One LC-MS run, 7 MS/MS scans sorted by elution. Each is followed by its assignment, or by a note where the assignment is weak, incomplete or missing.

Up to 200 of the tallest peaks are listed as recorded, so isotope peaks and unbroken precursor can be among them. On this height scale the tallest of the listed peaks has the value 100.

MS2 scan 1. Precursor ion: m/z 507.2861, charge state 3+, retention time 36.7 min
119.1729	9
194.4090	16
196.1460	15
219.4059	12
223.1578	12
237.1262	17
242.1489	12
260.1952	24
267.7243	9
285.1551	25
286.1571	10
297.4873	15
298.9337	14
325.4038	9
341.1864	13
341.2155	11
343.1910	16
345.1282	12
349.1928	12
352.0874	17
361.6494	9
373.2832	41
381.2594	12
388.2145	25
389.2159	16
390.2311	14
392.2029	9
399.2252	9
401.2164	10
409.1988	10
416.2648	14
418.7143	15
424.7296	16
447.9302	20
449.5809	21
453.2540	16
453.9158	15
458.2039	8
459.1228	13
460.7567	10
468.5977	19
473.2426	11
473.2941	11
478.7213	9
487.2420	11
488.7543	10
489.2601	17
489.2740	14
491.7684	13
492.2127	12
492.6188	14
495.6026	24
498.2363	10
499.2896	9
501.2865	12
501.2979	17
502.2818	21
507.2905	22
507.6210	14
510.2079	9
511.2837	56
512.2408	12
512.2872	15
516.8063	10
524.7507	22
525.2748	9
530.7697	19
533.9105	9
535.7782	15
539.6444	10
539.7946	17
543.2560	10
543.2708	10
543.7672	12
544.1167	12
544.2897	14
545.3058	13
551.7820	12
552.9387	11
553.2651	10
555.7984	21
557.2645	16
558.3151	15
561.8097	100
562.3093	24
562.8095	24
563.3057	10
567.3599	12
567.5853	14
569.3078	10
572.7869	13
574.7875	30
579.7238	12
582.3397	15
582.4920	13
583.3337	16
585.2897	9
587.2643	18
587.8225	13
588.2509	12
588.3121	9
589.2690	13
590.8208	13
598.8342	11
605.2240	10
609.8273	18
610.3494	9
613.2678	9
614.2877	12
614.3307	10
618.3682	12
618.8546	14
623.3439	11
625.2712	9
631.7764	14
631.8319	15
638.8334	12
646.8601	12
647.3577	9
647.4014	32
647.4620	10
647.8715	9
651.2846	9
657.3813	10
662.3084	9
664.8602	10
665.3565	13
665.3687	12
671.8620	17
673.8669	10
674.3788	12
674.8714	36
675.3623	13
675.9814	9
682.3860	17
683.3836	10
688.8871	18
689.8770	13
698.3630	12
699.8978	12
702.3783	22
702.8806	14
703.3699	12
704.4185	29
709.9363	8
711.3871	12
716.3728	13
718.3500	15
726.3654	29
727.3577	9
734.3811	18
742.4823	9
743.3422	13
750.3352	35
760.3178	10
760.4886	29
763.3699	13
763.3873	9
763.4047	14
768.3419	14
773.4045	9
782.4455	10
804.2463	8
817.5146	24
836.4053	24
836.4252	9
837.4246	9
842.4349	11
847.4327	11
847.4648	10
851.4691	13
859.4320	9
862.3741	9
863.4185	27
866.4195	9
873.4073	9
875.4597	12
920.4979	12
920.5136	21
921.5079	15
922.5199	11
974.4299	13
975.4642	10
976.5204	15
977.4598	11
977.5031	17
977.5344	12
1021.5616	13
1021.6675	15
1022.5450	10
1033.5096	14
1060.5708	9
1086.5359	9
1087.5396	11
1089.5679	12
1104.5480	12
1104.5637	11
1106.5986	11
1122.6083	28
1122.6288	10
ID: no confident match
Observed mass: 1518.836 Da

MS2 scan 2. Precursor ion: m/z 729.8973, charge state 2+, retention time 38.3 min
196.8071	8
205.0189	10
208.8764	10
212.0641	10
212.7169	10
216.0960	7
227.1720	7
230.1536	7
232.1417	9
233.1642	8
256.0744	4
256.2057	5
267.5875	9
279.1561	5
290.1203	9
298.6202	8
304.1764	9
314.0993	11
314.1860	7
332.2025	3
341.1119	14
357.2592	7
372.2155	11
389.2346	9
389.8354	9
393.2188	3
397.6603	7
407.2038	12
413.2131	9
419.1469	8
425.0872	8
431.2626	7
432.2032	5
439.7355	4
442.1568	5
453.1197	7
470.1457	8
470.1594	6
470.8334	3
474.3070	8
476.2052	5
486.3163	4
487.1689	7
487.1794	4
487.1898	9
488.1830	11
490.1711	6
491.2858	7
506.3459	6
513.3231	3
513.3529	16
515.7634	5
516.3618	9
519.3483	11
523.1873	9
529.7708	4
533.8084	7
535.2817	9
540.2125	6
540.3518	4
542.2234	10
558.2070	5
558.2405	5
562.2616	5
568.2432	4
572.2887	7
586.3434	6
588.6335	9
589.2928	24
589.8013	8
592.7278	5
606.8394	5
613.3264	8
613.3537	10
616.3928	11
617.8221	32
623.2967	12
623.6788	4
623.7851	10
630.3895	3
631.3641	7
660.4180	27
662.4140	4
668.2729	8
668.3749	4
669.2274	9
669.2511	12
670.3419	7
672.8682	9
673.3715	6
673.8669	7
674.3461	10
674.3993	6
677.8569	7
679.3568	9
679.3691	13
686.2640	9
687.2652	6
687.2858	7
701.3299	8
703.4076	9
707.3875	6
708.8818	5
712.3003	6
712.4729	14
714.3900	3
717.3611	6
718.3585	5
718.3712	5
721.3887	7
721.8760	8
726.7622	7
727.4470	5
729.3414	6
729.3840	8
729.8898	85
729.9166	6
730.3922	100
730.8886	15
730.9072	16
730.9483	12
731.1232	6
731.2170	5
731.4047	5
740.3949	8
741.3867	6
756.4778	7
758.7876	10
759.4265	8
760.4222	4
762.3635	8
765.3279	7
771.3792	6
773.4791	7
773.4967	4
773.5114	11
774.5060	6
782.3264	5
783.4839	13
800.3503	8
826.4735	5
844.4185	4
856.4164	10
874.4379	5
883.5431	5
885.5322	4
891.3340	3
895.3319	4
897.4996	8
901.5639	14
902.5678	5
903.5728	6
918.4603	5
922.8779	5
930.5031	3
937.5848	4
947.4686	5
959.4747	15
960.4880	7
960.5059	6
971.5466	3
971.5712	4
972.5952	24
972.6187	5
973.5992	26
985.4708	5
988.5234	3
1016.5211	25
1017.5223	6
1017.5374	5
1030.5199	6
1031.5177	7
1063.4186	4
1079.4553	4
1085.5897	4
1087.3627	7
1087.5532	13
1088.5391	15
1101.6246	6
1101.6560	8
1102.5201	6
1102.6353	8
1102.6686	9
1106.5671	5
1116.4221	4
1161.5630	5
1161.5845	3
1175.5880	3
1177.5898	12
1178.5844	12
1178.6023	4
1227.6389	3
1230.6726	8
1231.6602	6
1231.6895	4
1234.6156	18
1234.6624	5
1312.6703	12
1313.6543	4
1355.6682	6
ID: no confident match
Observed mass: 1457.780 Da

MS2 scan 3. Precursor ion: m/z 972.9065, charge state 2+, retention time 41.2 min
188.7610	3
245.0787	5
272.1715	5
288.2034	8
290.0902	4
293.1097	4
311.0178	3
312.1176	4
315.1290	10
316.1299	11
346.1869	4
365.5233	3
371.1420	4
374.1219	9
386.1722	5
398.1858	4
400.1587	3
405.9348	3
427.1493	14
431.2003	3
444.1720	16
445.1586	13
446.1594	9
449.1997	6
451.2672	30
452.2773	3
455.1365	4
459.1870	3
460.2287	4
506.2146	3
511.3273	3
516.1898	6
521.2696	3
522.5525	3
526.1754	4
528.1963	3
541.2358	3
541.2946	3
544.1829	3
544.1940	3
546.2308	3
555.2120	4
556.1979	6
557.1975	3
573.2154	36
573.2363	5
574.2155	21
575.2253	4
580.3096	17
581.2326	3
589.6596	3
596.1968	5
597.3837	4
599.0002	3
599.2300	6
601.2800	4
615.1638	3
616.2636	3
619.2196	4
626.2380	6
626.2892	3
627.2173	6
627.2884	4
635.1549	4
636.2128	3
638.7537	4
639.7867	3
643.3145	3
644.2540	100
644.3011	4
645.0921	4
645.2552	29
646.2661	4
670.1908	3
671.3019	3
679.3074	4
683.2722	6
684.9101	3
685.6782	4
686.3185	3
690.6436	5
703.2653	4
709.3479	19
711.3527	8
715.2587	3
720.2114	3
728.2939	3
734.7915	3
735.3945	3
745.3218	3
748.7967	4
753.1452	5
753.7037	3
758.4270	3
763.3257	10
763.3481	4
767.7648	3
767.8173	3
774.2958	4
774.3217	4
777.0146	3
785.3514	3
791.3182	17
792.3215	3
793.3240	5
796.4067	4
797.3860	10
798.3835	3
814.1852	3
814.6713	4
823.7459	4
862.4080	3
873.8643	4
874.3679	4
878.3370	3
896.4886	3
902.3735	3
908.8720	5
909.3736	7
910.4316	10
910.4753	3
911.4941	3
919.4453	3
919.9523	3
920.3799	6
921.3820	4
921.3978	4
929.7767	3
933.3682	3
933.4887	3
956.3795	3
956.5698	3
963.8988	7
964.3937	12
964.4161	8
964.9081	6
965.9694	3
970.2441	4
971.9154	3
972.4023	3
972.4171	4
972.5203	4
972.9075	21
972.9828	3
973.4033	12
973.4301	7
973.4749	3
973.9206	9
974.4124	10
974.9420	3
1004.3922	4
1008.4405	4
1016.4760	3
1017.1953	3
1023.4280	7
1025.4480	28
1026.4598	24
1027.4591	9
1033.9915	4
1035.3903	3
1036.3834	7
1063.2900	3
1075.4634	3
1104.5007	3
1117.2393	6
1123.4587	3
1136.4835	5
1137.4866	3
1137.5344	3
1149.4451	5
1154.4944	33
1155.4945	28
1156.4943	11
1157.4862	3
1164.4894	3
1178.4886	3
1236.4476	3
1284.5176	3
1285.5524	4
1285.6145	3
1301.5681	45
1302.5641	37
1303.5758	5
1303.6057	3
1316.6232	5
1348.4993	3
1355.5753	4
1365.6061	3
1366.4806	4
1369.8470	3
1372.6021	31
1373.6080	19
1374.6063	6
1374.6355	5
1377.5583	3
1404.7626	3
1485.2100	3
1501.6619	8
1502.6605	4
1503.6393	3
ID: [Carbamidomethyl]-AADEEAFEDNSEEYIR [0.85]
Error: -1.9 ppm
From protein: Exportin-2 (CSE1L, P55060)
Residues: 356-371
Observed mass: 1943.798 Da
Residues whose order the peaks leave open: A2-D3, I15-R16
Annotated peaks: 288.2034 [y2]; 451.2672 [y3]; 580.3096 [y4]; 709.3479 [y5]; 910.4316 [y7]; 1025.4480 [y8]; 1154.4944 [y9]; 1301.5681 [y10]; 1372.6021 [y11]; 1501.6619 [y12]; 908.8720 [y15++]; 315.1290 [b3]; 444.1720 [b4]; 573.2154 [b5]; 644.2540 [b6]; 791.3182 [b7]; 1035.3903 [b9]; 1149.4451 [b10]; 1236.4476 [b11]; 1008.4405 [y8-NH3]; 1136.4835 [y9-H2O]; 1355.5753 [y11-NH3]; 555.2120 [b5-H2O]; 626.2380 [b6-H2O]; 1348.4993 [b12-NH3]; 763.3257 [a7]; 963.8988 [precursor-H2O++]; 964.3937 [precursor-NH3++]; 972.9075 [precursor++]; 245.0787 [DE internal]; 374.1219 [DEE internal]; 445.1586 [ADEE internal]; 574.2155 [b5 isotope]; 645.2552 [b6 isotope]; 792.3215 [b7 isotope]; 909.3736 [y15++ isotope]; 973.4033 [precursor++ isotope]; 1026.4598 [y8 isotope]; 1027.4591 [y8 2nd isotope]; 1137.4866 [y9-H2O isotope]; 1155.4945 [y9 isotope]; 1156.4943 [y9 2nd isotope]; 1302.5641 [y10 isotope]; 1303.5758 [y10 2nd isotope]; 1373.6080 [y11 isotope]; 1374.6063 [y11 2nd isotope]; 1502.6605 [y12 isotope]

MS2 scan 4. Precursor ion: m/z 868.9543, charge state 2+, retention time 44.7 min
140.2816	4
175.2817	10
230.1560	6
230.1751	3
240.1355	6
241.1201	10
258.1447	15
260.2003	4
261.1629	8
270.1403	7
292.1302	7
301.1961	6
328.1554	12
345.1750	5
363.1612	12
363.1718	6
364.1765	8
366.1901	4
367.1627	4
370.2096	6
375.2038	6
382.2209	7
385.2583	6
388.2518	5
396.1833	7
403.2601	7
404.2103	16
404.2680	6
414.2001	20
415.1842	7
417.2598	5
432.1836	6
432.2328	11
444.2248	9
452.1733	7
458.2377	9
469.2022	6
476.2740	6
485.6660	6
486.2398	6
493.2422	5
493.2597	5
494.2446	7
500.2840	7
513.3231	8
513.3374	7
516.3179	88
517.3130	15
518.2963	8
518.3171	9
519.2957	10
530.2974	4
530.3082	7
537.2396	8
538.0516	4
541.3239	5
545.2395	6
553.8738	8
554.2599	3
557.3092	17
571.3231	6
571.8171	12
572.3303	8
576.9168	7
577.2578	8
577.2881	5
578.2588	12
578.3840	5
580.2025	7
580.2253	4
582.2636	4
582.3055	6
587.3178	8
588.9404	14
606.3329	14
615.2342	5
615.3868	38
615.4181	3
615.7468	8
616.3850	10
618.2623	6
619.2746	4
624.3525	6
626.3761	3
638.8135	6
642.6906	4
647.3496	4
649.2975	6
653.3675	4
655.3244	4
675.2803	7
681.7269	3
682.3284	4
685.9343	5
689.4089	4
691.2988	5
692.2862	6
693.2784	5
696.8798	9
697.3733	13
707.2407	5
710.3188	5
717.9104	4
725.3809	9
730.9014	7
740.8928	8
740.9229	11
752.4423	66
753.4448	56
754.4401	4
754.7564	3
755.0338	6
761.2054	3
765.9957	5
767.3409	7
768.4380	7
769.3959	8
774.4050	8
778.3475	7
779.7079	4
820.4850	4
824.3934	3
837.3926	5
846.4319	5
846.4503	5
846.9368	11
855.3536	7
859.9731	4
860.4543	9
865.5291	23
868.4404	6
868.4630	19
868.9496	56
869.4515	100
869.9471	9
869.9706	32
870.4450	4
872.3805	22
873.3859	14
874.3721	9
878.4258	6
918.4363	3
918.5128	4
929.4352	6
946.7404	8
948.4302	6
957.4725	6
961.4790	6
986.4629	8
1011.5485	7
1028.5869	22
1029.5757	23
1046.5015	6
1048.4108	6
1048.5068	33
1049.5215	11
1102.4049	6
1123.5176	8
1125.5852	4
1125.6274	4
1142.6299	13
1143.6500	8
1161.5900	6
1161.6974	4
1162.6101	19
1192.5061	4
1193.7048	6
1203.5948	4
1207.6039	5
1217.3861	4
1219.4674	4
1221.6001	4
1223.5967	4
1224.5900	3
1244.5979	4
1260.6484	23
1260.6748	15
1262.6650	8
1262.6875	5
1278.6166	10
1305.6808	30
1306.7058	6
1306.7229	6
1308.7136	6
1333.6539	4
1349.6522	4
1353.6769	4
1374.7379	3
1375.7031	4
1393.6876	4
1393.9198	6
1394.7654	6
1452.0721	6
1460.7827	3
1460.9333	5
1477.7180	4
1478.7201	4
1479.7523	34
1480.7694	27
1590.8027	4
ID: [Carbamidomethyl]-SLSSYNYIHVGAQLK [0.45]
Observed mass: 1735.894 Da
Annotated peaks: 260.2003 [y2]; 388.2518 [y3]; 516.3179 [y5]; 615.3868 [y6]; 752.4423 [y7]; 865.5291 [y8]; 1028.5869 [y9]; 1142.6299 [y10]; 571.8171 [y10++]; 1305.6808 [y11]; 696.8798 [y12++]; 1479.7523 [y13]; 258.1447 [b2]; 345.1750 [b3]; 872.3805 [b7]; 1221.6001 [b10]; 1278.6166 [b11]; 1349.6522 [b12]; 1477.7180 [b13]; 1590.8027 [b14]; 1011.5485 [y9-NH3]; 1125.6274 [y10-NH3]; 1374.7379 [y12-H2O]; 1375.7031 [y12-NH3]; 240.1355 [b2-H2O]; 414.2001 [b4-H2O]; 577.2578 [b5-H2O]; 691.2988 [b6-H2O]; 692.2862 [b6-NH3]; 855.3536 [b7-NH3]; 1203.5948 [b10-H2O]; 860.4543 [precursor-NH3++]; 868.9496 [precursor++]; 370.2096 [GAQL internal]; 554.2599 [YNYI internal]; 616.3850 [y6 isotope]; 753.4448 [y7 isotope]; 869.4515 [precursor++ isotope]; 869.9471 [precursor++ 2nd isotope]; 870.4450 [precursor++ 3rd isotope]; 873.3859 [b7 isotope]; 1478.7201 [b13 isotope]

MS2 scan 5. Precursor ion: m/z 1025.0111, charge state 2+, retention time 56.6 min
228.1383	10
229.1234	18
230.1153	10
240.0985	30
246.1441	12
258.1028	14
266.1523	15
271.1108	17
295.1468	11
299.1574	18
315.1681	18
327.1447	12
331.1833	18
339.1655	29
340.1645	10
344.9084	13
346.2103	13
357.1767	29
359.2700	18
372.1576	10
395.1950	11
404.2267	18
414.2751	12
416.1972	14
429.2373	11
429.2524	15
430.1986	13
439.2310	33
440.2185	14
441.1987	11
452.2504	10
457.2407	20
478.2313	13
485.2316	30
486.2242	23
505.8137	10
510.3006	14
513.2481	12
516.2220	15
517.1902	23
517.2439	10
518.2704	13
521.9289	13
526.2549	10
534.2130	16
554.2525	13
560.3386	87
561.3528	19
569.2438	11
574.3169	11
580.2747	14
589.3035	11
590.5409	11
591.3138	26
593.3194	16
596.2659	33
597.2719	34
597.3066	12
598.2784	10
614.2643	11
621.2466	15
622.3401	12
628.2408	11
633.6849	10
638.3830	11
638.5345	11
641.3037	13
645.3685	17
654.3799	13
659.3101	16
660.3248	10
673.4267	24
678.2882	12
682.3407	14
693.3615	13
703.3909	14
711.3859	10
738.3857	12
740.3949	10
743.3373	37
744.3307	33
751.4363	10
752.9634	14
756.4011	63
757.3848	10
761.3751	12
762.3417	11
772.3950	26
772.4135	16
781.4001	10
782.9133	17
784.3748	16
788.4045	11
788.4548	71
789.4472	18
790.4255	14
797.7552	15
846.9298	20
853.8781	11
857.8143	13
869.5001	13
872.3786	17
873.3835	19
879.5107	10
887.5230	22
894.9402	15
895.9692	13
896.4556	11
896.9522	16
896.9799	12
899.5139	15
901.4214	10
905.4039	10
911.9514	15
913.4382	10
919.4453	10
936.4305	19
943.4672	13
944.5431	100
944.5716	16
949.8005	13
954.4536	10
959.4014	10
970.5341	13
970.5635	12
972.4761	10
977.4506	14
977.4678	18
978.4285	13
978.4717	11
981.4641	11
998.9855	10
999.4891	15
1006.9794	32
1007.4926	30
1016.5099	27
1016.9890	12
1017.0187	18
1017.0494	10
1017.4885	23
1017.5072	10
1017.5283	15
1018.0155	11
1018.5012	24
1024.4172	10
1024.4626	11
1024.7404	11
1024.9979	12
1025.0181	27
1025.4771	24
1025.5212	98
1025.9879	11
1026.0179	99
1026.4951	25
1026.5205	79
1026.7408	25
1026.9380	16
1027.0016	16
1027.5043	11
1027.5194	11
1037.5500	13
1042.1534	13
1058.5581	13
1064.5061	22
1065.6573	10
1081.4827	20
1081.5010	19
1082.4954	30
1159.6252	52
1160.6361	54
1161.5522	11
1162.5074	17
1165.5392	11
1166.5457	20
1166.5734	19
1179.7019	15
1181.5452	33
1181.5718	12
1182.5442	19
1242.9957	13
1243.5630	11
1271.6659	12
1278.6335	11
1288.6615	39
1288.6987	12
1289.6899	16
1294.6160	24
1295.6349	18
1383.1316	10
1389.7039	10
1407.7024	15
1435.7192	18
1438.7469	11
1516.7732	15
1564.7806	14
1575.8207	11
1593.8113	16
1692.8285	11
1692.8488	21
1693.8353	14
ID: [Carbamidomethyl]-EAVEQFESQGVDLSNIVK [0.60] or E[Carbamidomethyl]AVEQFESQGVDLSNIVK [0.10]
The peaks do not settle the modification site.
Observed mass: 2048.008 Da
Annotated peaks (first sequence): 359.2700 [y3]; 560.3386 [y5]; 673.4267 [y6]; 788.4548 [y7]; 887.5230 [y8]; 944.5431 [y9]; 1159.6252 [y11]; 1288.6615 [y12]; 1692.8488 [y15]; 846.9298 [y15++]; 896.4556 [y16++]; 357.1767 [b3]; 486.2242 [b4]; 1162.5074 [b10]; 869.5001 [y8-H2O]; 1271.6659 [y12-NH3]; 240.0985 [b2-H2O]; 339.1655 [b3-H2O]; 596.2659 [b5-H2O]; 743.3373 [b6-H2O]; 744.3307 [b6-NH3]; 872.3786 [b7-H2O]; 959.4014 [b8-H2O]; 1243.5630 [b11-H2O]; 230.1153 [a2]; 1016.5099 [precursor-NH3++]; 1025.0181 [precursor++]; 315.1681 [LSN internal]; 896.9522 [y16++ isotope]; 1017.0187 [precursor-NH3++ isotope]; 1160.6361 [y11 isotope]

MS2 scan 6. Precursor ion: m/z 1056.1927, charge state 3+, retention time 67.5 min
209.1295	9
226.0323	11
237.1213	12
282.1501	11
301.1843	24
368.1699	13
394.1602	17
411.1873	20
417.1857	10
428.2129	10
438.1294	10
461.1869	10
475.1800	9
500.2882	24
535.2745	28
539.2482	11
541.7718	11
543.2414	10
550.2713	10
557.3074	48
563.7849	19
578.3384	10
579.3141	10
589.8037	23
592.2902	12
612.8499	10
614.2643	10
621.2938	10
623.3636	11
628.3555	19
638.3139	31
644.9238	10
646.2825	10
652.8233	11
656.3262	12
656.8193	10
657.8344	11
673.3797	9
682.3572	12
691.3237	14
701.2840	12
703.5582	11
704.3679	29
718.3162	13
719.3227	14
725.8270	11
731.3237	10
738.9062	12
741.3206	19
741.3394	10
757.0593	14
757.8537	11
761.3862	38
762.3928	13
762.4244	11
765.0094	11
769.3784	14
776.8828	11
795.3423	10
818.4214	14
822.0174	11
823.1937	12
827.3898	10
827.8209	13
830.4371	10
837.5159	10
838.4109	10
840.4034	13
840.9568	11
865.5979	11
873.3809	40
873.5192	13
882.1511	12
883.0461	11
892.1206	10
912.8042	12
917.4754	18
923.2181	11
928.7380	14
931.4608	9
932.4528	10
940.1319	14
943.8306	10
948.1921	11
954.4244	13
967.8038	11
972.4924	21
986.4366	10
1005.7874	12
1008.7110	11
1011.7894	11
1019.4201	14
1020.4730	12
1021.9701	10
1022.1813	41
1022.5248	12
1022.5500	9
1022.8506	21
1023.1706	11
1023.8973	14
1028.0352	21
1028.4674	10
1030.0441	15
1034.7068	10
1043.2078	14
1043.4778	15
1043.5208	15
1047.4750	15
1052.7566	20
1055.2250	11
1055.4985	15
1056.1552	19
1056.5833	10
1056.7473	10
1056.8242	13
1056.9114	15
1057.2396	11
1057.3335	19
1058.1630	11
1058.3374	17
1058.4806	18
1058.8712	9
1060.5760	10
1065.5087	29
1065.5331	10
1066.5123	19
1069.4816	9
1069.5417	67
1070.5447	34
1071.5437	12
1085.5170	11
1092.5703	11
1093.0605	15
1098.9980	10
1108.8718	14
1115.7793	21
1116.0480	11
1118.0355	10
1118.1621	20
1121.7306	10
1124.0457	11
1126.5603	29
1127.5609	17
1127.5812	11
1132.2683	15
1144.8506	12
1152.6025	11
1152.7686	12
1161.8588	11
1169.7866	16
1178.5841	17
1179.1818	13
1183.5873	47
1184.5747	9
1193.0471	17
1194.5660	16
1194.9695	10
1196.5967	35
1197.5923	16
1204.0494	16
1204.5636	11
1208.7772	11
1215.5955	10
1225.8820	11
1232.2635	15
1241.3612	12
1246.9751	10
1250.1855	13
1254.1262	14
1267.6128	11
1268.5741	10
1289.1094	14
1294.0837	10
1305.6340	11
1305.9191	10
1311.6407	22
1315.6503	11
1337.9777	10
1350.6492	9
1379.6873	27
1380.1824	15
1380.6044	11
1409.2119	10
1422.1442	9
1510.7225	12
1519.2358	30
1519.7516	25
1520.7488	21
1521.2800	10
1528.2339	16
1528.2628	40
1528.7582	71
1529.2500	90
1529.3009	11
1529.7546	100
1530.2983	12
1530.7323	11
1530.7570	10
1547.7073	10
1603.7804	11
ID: KELEQVC[Carbamidomethyl]N[Ammonia-loss]PIISGLYQGAGGPGPGGFGAQGPK [0.25] or KELEQ[Ammonia-loss]VC[Carbamidomethyl]NPIISGLYQGAGGPGPGGFGAQGPK [0.10]
The peaks do not settle the modification site.
Observed mass: 3165.556 Da
Annotated peaks (first sequence): 301.1843 [y3]; 500.2882 [y5]; 557.3074 [y6]; 704.3679 [y7]; 761.3862 [y8]; 818.4214 [y9]; 972.4924 [y11]; 1069.5417 [y12]; 535.2745 [y12++]; 1126.5603 [y13]; 563.7849 [y13++]; 1183.5873 [y14]; 592.2902 [y14++]; 1311.6407 [y16]; 656.3262 [y16++]; 1043.5208 [y23++]; 1194.5660 [b10]; 1305.6340 [b26++]; 1510.7225 [b31++]; 1118.0355 [b22-NH3++]; 762.3928 [y8 isotope]; 1070.5447 [y12 isotope]; 1071.5437 [y12 2nd isotope]; 1127.5609 [y13 isotope]

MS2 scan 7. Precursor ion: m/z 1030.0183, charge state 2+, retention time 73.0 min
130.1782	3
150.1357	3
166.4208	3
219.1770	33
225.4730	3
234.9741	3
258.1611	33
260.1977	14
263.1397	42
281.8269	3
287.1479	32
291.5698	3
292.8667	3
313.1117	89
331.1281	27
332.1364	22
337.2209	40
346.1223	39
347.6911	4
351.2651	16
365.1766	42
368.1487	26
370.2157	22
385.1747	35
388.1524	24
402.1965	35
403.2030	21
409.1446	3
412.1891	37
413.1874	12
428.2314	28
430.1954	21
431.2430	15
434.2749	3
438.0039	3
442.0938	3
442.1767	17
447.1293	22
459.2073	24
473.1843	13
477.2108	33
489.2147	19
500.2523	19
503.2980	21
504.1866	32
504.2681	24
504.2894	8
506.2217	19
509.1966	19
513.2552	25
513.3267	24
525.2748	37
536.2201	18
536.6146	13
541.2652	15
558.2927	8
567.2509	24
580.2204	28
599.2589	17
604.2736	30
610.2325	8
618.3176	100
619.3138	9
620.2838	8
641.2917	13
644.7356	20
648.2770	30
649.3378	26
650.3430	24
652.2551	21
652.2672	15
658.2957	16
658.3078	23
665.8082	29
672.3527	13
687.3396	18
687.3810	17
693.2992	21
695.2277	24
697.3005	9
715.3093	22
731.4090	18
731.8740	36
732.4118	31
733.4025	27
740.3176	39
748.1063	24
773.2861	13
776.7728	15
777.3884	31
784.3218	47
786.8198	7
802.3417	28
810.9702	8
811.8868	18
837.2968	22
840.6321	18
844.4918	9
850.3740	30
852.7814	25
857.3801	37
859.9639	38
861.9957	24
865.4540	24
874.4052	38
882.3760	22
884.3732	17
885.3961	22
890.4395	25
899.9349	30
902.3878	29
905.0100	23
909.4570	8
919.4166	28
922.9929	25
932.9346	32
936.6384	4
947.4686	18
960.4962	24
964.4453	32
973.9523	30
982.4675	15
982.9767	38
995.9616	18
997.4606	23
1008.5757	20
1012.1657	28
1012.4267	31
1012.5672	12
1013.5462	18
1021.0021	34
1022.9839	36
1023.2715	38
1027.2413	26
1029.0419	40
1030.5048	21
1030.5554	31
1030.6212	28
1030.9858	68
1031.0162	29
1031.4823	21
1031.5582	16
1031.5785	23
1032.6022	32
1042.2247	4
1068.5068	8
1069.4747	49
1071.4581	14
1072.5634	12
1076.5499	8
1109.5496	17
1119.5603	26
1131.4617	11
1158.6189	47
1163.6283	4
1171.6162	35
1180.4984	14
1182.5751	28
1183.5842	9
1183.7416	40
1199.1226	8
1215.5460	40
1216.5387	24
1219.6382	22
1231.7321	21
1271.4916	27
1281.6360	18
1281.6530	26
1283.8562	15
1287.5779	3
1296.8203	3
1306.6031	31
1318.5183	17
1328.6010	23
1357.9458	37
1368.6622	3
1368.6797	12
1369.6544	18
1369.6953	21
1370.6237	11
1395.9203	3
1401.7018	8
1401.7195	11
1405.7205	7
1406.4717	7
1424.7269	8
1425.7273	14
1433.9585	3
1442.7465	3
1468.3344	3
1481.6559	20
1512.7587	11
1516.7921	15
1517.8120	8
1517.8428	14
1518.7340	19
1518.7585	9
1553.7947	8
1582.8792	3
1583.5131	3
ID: [Carbamidomethyl]-GDTVIDGWQWLINDTLR [0.60]
Observed mass: 2058.022 Da
Annotated peaks: 504.2681 [y4]; 618.3176 [y5]; 731.4090 [y6]; 844.4918 [y7]; 1158.6189 [y9]; 1401.7195 [y11]; 331.1281 [b3]; 430.1954 [b4]; 658.3078 [b6]; 1215.5460 [b10]; 1328.6010 [b11]; 1012.5672 [y8-H2O]; 1013.5462 [y8-NH3]; 313.1117 [b3-H2O]; 412.1891 [b4-H2O]; 525.2748 [b5-H2O]; 697.3005 [b7-H2O]; 1012.4267 [b9-NH3]; 402.1965 [a4]; 1021.0021 [precursor-H2O++]; 1216.5387 [b10 isotope]

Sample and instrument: In terms of species, the sample is from Homo sapiens. Sample details: strain: FreeStyle 293-F; material: cells; treatment: vehicle (DMSO); time: 10 min. Proteins were cut into peptides with trypsin.